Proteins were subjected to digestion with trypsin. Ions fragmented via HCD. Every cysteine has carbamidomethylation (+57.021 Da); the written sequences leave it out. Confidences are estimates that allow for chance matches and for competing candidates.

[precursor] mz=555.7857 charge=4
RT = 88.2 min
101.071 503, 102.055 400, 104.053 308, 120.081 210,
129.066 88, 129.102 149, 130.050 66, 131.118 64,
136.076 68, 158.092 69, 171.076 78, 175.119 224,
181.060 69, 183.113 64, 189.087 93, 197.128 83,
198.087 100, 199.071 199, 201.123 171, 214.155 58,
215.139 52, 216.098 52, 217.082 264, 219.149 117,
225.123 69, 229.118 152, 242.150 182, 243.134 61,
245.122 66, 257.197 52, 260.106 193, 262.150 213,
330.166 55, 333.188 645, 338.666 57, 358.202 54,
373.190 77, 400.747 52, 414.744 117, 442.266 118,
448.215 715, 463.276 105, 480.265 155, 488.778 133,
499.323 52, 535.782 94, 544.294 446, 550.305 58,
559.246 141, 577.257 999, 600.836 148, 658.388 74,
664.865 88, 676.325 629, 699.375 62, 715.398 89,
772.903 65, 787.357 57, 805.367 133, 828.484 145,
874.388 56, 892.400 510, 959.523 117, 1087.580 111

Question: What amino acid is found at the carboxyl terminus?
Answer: Arginine, symbol R.

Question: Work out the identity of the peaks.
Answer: 175.119: y1 +R | 262.150: y2 +S | 333.188: y3 +A | 448.215: y4 +D | 577.257: y5 +E | 676.325: y6 +V | 338.666: y6 2+ | 805.367: y7 +E | 892.400: y8 +S | 257.197: b2 +KK | 129.102: b2 2+ | 499.323: b4 +LE | 715.398: b6 +TD | 358.202: b6 2+ | 828.484: b7 +L | 414.744: b7 2+ | 959.523: b8 +M | 480.265: b8 2+ | 1087.580: b9 +Q | 544.294: b9 2+ | 600.836: b10 2+ +L | 664.865: b11 2+ +Q | 772.903: b13 2+ +SE | 158.092: y1-NH3 | 245.122: y2-NH3 | 216.098: y4-NH3 2+ | 559.246: y5-H2O | 787.357: y7-H2O | 874.388: y8-H2O | 535.782: b9-NH3 2+ | 699.375: b12-H2O 2+ | 189.087: int(TD-CO) | 199.071: int(TD-H2O) | 201.123: int(DL-CO) | 214.155: int(QL-CO) | 215.139: int(LE-CO) | 217.082: int(TD) | 225.123: int(LE-H2O) | 229.118: int(DL) | 242.150: int(QL) | 243.134: int(LE) | 260.106: int(MQ) | 330.166: int(TDL) | 373.190: int(LMQ) | 101.071: imm Q | 102.055: imm E | 104.053: imm M

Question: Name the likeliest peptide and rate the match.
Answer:
1. KKLETDLMQLQSEVEDASR [secure, 99%]

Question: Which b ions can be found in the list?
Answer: b2, b4, b6, b7, b8, b9, b10, b11 and b13.